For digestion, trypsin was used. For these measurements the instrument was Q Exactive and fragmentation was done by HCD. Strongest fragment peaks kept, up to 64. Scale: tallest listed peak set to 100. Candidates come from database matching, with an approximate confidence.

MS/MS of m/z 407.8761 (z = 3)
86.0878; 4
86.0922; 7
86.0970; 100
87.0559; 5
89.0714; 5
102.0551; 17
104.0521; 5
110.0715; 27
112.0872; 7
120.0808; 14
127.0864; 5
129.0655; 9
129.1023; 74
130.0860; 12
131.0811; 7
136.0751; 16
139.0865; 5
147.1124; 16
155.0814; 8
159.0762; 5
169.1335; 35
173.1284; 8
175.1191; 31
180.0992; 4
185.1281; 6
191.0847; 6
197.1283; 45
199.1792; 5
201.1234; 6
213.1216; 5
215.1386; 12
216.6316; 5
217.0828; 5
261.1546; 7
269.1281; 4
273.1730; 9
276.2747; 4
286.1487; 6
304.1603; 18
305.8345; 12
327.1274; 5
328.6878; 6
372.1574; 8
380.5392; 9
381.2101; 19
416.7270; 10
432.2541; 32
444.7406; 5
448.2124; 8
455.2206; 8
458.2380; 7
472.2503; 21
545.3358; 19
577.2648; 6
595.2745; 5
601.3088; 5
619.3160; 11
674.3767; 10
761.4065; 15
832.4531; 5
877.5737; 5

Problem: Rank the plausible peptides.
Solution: ELM(ox)ASEIKER 99%

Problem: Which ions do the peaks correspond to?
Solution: 86.0970: immonium L/I, 102.0551: a1, 104.0521: immonium M, 112.0872: immonium R-17, 131.0811: internal-AS-28, 159.0762: internal-AS, 175.1191: y1, 215.1386: a2, 216.6316: y3(2+), 217.0828: internal-SE, 273.1730: y4(2+), 286.1487: y2-18, 304.1603: y2, 328.6878: y5-18(2+), 372.1574: b3-18, 381.2101: y6(2+), 416.7270: y7(2+), 432.2541: y3, 545.3358: y4, 674.3767: y5, 761.4065: y6, 832.4531: y7